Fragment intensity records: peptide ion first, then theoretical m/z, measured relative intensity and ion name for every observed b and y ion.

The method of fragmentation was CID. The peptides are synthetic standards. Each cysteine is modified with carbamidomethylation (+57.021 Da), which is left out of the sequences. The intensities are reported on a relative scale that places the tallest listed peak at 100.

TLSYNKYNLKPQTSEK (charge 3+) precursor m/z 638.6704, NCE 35
{215.139, 4} b2
{276.155, 1} y2
{302.171, 2} b3
{345.177, 3} y6++
{354.190, 1} b6++
{363.187, 1} y3
{409.224, 2} y7++
{464.235, 5} y4
{465.234, 2} b4
{522.788, 1} y9++
{549.285, 2} b9++
{579.277, 2} b5
{592.294, 3} y5
{604.320, 7} y10++
{613.332, 5} b10++
{661.859, 2} b11++
{668.367, 2} y11++
{689.346, 32} y6
{707.372, 1} b6
{725.388, 8} y12++
{725.888, 8} b12++
{776.412, 2} b13++
{806.920, 14} y13++
{817.441, 4} y7
{819.928, 1} b14++
{850.436, 100} y14++
{870.436, 3} b7
{884.449, 5} b15++
{906.978, 2} y15++
{930.525, 1} y8
{984.479, 2} b8
{1044.568, 1} y9
{1097.563, 4} b9
{1207.632, 1} y10
{1225.658, 1} b10
{1322.710, 1} b11

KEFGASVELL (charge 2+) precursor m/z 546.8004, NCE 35
{245.186, 30} y2
{258.145, 2} b2
{267.140, 1} b5++
{310.656, 1} b6++
{360.190, 1} b7++
{374.229, 14} y3
{405.213, 9} b3
{424.711, 22} b8++
{462.235, 4} b4
{473.297, 7} y4
{481.253, 100} b9++
{533.272, 44} b5
{560.329, 25} y5
{620.304, 13} b6
{631.366, 2} y6
{688.388, 6} y7
{719.372, 41} b7
{835.456, 8} y8
{848.415, 100} b8
{961.499, 77} b9
{964.499, 1} y9

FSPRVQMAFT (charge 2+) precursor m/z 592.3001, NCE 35
{235.108, 6} b2
{267.134, 26} y2
{294.169, 1} b5++
{332.160, 3} b3
{338.171, 3} y3
{358.198, 1} b6++
{459.237, 31} b8++
{469.212, 20} y4
{475.250, 44} y8++
{488.262, 8} b4
{518.766, 44} y9++
{532.771, 100} b9++
{587.330, 1} b5
{597.270, 1} y5
{696.339, 2} y6
{715.389, 18} b6
{846.429, 18} b7
{852.440, 2} y7
{917.466, 65} b8
{949.492, 18} y8
{1036.524, 2} y9
{1064.535, 4} b9

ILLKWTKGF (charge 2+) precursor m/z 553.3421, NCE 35
{166.086, 20} y1
{223.108, 13} y2
{227.175, 34} b2
{234.681, 1} b4++
{340.259, 7} b3
{351.203, 9} y3
{378.244, 1} b6++
{383.716, 8} y6++
{440.258, 56} y7++
{442.292, 11} b7++
{452.250, 25} y4
{468.354, 11} b4
{470.803, 100} b8++
{496.800, 23} y8++
{638.330, 50} y5
{654.434, 8} b5
{755.481, 11} b6
{766.425, 30} y6
{879.509, 60} y7
{883.576, 17} b7
{940.598, 20} b8
{992.593, 4} y8

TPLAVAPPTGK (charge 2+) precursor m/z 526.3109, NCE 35
{199.108, 7} b2
{204.134, 2} y2
{250.147, 2} y5++
{285.666, 1} y6++
{305.182, 1} y3
{312.192, 26} b3
{335.200, 3} y7++
{370.719, 1} y8++
{383.229, 48} b4
{402.235, 3} y4
{427.261, 10} y9++
{475.787, 30} y10++
{482.297, 52} b5
{499.287, 100} y5
{553.334, 40} b6
{570.325, 100} y6
{650.387, 1} b7
{669.393, 94} y7
{740.430, 51} y8
{747.440, 1} b8
{848.488, 3} b9
{853.514, 22} y9
{905.509, 2} b10
{950.567, 1} y10

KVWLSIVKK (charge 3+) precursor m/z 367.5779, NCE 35
{138.108, 1} y2++
{147.113, 6} y1
{187.642, 7} y3++
{207.629, 1} b3++
{228.171, 13} b2
{244.184, 13} y4++
{264.171, 1} b4++
{275.208, 9} y2
{287.700, 22} y5++
{307.687, 5} b5++
{344.242, 2} y6++
{364.229, 1} b6++
{374.276, 40} y3
{413.763, 1} b7++
{414.250, 3} b3
{437.281, 31} y7++
{486.816, 100} y8++
{487.360, 100} y4
{527.334, 16} b4
{574.392, 21} y5
{614.366, 13} b5
{687.476, 6} y6
{727.450, 3} b6
{826.519, 1} b7
{873.556, 1} y7